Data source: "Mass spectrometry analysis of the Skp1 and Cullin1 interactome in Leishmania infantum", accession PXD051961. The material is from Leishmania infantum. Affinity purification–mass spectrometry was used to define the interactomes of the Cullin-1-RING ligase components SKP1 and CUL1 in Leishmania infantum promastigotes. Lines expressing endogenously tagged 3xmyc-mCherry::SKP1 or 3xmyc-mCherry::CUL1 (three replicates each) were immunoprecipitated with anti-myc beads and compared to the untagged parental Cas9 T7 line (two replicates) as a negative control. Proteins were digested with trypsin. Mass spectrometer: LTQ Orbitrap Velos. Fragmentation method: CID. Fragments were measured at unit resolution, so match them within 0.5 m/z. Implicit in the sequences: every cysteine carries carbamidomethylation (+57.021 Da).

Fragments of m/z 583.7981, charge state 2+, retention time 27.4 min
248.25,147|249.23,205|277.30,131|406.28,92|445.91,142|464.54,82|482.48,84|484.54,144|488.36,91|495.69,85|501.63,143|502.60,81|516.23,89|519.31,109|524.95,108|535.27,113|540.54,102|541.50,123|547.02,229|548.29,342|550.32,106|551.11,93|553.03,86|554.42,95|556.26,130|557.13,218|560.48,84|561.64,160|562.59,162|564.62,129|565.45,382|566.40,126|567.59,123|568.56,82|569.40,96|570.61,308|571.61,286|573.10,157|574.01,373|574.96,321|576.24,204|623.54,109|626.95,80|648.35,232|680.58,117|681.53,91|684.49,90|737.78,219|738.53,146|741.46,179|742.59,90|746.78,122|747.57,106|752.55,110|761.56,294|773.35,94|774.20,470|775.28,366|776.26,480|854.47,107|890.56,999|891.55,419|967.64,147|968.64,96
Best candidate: YLELCELAR
Posterior probability: 98%
Error: +1.3 ppm; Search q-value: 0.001; Protein match: Thioesterase-like_superfamily /Thioesterase_superfamily_-_putative (LINF_260024700, A0A6L0XG16); Location: 110-118; Stretches of unproven order: Y1-L2, E6-R9
Assigned peaks:
- y7, 890.56
- y7 isotope, 891.55
- y6, 761.56
- y5, 648.35
- a2, 249.23
- y7 2+, 445.91
- b2, 277.30
- b4, 519.31
- b3, 406.28
- y4, 488.36